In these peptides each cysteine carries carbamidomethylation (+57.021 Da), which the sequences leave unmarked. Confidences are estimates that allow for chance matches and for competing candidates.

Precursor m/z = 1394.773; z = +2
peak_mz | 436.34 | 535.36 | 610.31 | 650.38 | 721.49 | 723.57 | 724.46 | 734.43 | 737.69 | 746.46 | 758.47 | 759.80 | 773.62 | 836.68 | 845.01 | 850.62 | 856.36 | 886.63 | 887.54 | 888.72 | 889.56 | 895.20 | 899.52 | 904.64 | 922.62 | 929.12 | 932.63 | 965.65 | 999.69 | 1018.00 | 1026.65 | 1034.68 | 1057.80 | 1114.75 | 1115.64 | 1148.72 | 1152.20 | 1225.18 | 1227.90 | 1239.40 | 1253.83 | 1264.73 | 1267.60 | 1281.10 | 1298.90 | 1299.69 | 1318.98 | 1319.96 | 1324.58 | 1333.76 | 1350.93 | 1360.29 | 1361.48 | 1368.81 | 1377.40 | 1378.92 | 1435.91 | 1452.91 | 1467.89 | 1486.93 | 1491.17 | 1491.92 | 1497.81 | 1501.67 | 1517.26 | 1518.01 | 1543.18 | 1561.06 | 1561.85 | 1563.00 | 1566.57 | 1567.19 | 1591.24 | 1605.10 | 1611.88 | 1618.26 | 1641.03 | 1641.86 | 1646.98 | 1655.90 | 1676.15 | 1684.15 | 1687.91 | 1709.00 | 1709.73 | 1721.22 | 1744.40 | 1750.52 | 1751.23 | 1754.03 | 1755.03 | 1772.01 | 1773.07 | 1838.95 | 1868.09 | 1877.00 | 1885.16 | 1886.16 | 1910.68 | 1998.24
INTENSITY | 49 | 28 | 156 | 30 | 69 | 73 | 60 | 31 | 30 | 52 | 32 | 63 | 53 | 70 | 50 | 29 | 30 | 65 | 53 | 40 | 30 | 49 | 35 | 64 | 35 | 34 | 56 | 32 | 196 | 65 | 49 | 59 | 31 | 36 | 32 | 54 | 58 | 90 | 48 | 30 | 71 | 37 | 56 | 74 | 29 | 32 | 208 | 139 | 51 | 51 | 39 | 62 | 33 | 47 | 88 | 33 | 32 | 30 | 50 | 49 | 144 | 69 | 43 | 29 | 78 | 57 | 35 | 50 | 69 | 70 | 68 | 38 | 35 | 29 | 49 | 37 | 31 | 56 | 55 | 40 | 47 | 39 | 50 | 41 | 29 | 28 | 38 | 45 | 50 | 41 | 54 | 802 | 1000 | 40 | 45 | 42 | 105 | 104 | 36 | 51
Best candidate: YSVLTAVGLLPIATAGINIEAMMIGAAK
Assignment confidence: 0.90
Calculated mass: 2787.5278 Da | Explained intensity: 48% | Bonds covered: 11 of 27 | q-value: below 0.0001 | Species: Staphylococcus aureus | Residues the ladder does not order: Y1-V7, T14-A15, G16-I17, I19-A21, M22-K28
Fragment annotation:
ion	m/z
y7	721.49
y10	1034.68
y11	1148.72
y13	1318.98
y15	1491.17
y16	1561.85
y18	1772.01
y19	1885.16
y20	1998.24
b7	734.43
b11	1114.75
b12	1227.90
b13	1298.90
b17	1641.03
y18-H2O	1754.03
b8-H2O	773.62
b15-H2O	1452.91
b10-H2O or y20^2	999.69
b11+i	1115.64
y13+i	1319.96
y16+i	1563.00
y18+i	1773.07
y19+i	1886.16

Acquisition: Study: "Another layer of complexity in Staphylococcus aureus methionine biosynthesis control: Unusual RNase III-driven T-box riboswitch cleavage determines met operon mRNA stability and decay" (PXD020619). Derived from Staphylococcus aureus subsp. aureus str. Newman. Digest: trypsin. For these spectra the fragmentation method was CID. The fragment scans are low resolution (about ±0.5 m/z).